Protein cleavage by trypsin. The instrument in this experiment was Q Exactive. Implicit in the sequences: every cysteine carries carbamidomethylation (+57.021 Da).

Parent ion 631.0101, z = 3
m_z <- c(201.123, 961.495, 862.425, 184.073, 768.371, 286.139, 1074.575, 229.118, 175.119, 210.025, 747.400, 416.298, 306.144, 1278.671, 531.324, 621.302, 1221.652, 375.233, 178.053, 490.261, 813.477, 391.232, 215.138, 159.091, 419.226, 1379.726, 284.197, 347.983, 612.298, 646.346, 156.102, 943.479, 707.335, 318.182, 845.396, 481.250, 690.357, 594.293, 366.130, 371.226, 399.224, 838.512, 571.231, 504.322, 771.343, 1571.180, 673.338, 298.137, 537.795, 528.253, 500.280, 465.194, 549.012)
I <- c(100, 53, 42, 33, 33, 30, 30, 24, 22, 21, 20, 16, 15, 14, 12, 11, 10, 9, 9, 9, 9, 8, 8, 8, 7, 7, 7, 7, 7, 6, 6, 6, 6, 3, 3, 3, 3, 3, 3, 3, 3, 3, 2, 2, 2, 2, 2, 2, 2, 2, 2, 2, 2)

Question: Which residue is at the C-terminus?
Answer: That is arginine (R).

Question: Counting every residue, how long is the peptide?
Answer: It contains 17 residues.

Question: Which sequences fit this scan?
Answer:
#1 DIGLLTGFIVDTDDLKR - 0.99

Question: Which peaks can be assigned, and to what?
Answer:
mz,ion
175.119,y1
201.123,a2
215.138,int LT
229.118,b2
284.197,int IGL
286.139,b3
306.144,int TGF
318.182,int GFI
371.226,a4
399.224,b4
416.298,y3
419.226,int LTGF
481.250,y8(2+)
531.324,y4
537.795,y9(2+)
646.346,y5
690.357,y12(2+)
747.400,y6
845.396,y7-17
862.425,y7
943.479,y8-18
961.495,y8
1074.575,y9
1221.652,y10
1278.671,y11
1379.726,y12

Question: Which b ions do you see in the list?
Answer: b2, b3 and b4.